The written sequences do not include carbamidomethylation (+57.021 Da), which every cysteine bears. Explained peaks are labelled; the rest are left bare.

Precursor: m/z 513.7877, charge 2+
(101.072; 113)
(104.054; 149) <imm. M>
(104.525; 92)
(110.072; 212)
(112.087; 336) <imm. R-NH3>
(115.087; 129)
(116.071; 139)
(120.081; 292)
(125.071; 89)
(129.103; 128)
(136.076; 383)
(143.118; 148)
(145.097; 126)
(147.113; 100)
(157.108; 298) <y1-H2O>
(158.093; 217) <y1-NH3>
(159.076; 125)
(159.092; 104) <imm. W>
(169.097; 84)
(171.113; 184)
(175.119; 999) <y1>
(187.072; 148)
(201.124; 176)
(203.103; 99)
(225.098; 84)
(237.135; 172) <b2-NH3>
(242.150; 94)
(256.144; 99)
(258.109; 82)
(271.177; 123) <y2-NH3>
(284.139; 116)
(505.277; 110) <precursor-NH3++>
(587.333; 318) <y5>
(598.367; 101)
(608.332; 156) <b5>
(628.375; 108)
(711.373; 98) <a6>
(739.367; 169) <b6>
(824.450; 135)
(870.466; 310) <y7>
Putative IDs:
1. RPWPAMIR (99%)
Mods: none
Elemental formula: C47H75N15O9S
Theoretical neutral mass: 1025.5593 Da
Precursor mass error: +1.5 ppm
Explained intensity: 50%
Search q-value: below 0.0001
Organism: Bordetella bronchiseptica

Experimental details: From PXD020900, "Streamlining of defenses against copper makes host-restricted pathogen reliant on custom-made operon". Species: Bordetella bronchiseptica. Sample conditions: material: cells; medium: Stainer-Scholte medium. Protease used: trypsin. MS used: Q Exactive.